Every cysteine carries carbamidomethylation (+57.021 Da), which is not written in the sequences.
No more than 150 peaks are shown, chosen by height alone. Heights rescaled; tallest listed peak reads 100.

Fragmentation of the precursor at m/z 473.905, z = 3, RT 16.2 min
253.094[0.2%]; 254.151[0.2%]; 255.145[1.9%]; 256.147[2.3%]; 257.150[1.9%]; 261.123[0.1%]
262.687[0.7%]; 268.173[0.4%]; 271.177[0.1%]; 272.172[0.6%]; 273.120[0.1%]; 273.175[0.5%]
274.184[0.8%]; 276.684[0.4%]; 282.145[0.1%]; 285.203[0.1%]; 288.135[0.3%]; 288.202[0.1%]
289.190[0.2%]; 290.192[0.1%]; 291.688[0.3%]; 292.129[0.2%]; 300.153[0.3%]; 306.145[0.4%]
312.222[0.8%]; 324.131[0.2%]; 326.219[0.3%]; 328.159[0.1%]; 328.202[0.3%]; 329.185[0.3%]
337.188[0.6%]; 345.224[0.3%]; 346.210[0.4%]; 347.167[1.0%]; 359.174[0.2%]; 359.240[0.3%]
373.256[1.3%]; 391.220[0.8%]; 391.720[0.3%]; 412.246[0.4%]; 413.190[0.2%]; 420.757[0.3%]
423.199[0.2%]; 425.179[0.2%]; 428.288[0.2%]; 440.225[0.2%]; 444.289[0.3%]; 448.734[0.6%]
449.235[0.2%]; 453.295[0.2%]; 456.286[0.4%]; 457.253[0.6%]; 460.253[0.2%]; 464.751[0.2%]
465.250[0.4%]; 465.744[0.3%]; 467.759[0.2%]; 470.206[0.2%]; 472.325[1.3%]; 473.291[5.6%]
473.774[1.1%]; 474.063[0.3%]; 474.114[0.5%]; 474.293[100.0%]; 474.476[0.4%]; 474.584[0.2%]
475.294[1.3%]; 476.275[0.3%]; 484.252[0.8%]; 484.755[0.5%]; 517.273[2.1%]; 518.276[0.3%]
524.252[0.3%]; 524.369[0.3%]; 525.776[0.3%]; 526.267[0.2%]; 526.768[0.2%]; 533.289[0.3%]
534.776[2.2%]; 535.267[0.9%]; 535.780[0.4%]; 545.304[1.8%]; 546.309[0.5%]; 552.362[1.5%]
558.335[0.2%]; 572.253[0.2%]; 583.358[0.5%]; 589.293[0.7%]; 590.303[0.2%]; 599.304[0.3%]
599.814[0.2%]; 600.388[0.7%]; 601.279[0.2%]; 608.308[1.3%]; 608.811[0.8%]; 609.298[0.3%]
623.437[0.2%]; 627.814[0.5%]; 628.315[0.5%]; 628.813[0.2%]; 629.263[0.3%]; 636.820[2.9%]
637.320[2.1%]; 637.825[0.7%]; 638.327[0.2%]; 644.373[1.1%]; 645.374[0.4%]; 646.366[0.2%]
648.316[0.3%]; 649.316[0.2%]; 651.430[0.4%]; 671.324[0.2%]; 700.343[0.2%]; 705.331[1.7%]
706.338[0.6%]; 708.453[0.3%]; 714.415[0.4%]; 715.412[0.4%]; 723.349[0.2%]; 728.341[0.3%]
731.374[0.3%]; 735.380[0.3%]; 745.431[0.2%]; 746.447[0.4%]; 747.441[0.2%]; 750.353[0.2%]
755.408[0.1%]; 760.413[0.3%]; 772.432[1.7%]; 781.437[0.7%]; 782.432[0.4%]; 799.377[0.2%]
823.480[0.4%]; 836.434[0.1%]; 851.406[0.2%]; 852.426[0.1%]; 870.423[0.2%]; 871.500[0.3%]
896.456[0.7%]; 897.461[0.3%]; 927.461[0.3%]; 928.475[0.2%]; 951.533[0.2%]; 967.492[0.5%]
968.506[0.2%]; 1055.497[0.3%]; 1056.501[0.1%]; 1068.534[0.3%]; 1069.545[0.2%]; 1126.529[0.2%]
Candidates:
1. FGFTADHVAQQAK | 0.99
PTMs: none
Matched intensity: 14%
Cleavages seen: 9 of 12
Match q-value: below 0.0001
Observed mass: 1418.693 Da
Residues the ladder does not order: A9-Q10, Q11-K13
Peak identities:
int GFT-H2O	288.14
int GFT	306.15
int ADH	324.13
int AQQ	328.16
y3-NH3+	329.19
y3+	346.21
y7++	391.22
y7++ M+1	391.72
int ADHV	423.20
int TADH	425.18
y8-NH3++	440.23
y8++	448.73
y8++ M+1	449.24
y9++	484.25
y9++ M+1	484.76
b5+	524.25
y10-H2O++	525.78
y10-NH3++	526.27
y10-NH3++ M+1	526.77
y10++	534.78
y5+	545.30
y5+ M+1	546.31
y11-H2O++	599.30
y11++	608.31
y11++ M+1	608.81
y12-H2O++	627.81
y12-H2O++ M+1	628.32
y12-H2O++ M+2	628.81
y12++	636.82
y12++ M+1	637.32
y12++ M+2	637.83
y12++ M+3	638.33
y6+	644.37
y6+ M+1	645.37
y7+	781.44
y8+	896.46
y8+ M+1	897.46
y9+	967.49
y10+	1068.53
y10+ M+1	1069.55

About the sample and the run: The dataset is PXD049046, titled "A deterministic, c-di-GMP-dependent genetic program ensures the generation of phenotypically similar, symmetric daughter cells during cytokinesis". The biological material was derived from Myxococcus xanthus. Recorded for this sample: material: cells; treatment: biotin 100 µM and cephalexin 35 µg/ml; time: 4 h; medium: 1% CTT liquid medium; extract: streptavidin enrichment of biotinylated proteins, on-bead tryptic digest. enzyme=trypsin. Precursors were fragmented using HCD; instrument: Orbitrap Exploris 480.